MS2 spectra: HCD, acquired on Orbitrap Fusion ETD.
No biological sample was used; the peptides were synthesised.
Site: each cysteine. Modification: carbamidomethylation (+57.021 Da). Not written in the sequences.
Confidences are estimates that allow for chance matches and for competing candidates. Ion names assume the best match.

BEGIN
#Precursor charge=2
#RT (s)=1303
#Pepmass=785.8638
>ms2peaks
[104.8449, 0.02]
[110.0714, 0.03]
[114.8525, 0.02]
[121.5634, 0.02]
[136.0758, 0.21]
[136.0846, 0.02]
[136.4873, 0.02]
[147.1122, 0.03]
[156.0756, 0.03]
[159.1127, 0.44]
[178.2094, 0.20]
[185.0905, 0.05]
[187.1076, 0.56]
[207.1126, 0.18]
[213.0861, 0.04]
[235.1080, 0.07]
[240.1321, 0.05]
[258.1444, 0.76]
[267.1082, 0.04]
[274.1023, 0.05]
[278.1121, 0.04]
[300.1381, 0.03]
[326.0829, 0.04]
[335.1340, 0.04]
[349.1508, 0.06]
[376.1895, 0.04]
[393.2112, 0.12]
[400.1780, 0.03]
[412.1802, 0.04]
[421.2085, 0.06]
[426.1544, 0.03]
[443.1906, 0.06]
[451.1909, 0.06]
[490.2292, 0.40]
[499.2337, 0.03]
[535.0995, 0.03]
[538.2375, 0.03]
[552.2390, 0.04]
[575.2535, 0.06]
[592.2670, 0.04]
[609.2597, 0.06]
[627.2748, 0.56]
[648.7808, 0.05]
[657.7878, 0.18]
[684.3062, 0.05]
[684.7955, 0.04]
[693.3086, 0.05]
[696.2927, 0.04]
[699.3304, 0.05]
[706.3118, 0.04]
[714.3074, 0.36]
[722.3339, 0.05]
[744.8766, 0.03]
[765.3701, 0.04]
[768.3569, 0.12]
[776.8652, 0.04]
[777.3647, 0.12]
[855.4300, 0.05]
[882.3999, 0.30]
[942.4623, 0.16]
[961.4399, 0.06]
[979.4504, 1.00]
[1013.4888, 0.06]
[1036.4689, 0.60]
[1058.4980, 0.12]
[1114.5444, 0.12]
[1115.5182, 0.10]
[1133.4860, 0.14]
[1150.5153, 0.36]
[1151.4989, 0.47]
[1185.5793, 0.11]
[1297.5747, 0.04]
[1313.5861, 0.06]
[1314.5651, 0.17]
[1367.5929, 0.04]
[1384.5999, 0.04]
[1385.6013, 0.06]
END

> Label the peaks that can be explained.
- immonium H, 110.07
- immonium Y, 136.08
- a2, 159.11
- int. SP, 185.09
- b2, 187.11
- int. AY-CO, 207.11
- int. AY, 235.11
- b3-H2O, 240.13
- b3, 258.14
- int. HE, 267.11
- int. YN, 278.11
- int. YNG, 335.13
- int. AYN, 349.15
- a4, 393.21
- b4, 421.21
- y4, 443.19
- int. PSHE, 451.19
- y10++, 490.23
- int. PSHET, 552.24
- b6-NH3, 575.25
- b6, 592.27
- y6-H2O, 609.26
- y6, 627.27
- y13-NH3++, 648.78
- y14-NH3++, 684.31
- y7-H2O, 696.29
- y7, 714.31
- b8-H2O, 768.36
- prec-H2O++, 776.87
- y9, 882.40
- y10-H2O, 961.44
- y10, 979.45
- y11, 1036.47
- y12-NH3, 1133.49
- y12, 1150.52
- y13, 1313.59
- y14-NH3, 1367.59
- y14, 1384.60
- y14 M+1, 1385.60

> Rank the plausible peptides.
SVAYNGPPASPSHETG [secure]

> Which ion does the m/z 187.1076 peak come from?
m/z 187.1076 is due to b2, that is, the first 2 residues (SV), charge 1+.

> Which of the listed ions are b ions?
b2, b3, b4 and b6.